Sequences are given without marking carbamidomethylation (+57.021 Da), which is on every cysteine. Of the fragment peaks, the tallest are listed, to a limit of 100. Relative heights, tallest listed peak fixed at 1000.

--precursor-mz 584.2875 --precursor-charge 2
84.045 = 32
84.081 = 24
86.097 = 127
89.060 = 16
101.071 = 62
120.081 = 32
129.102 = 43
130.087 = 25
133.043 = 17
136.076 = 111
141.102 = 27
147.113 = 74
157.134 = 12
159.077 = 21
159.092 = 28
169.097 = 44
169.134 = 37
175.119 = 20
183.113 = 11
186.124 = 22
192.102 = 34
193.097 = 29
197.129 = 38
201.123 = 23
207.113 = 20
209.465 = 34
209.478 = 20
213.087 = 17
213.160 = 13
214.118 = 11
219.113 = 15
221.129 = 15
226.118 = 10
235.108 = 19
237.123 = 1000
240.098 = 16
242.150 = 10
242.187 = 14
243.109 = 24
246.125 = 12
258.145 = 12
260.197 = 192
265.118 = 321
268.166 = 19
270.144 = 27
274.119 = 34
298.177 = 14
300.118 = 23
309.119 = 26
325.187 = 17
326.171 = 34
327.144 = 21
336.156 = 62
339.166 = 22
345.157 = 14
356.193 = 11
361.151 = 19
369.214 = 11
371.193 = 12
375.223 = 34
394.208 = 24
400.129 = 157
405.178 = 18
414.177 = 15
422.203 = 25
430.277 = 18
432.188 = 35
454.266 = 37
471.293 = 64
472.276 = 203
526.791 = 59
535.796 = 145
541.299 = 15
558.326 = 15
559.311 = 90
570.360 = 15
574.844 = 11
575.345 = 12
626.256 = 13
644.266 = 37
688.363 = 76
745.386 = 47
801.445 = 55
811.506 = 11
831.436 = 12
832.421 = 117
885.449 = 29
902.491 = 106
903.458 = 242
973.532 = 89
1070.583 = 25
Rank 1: TYASWSPN(deam)IK 99%
Calculated monoisotopic mass: 1166.5608 Da | Matched intensity: 64% | Cleavages seen: 8 of 9 | Measured neutral mass: 1166.560 Da | Residues the ladder does not order: T1-Y2
Fragment matches:
147.113 y(1)
260.197 y(2)
375.223 y(3)
472.276 y(4)
559.311 y(5)
745.386 y(6)
832.421 y(7)
903.458 y(8)
265.118 b(2)
336.156 b(3)
129.102 y(1)-H2O
130.087 y(1)-NH3
242.187 y(2)-H2O
454.266 y(4)-H2O
541.299 y(5)-H2O
885.449 y(8)-H2O
405.178 b(4)-H2O
237.123 a(2)
159.077 int. AS
207.113 int. YA-CO
213.087 int. PN(deam)
235.108 int. YA
246.125 int. SW-CO
274.119 int. SW
300.118 int. SPN(deam)
326.171 int. PN(deam)I
327.144 int. ASW-H2O
345.157 int. ASW
361.151 int. SWS
432.188 int. ASWS
84.081 immonium K-NH3
86.097 immonium L/I
136.076 immonium Y
159.092 immonium W

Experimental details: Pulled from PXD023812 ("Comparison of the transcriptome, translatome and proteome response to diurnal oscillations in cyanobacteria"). The sample derives from Synechocystis sp. PCC 6803 substr. GT-I. Conditions of this sample: strain: PCC 6803 substrain GT-I; material: cells; medium: BG-11; setting: turbidostat photobioreactor, artificial day-night light regime, 7% CO2. The proteins had been digested by trypsin. Fragmentation: HCD; instrument: Q Exactive HF.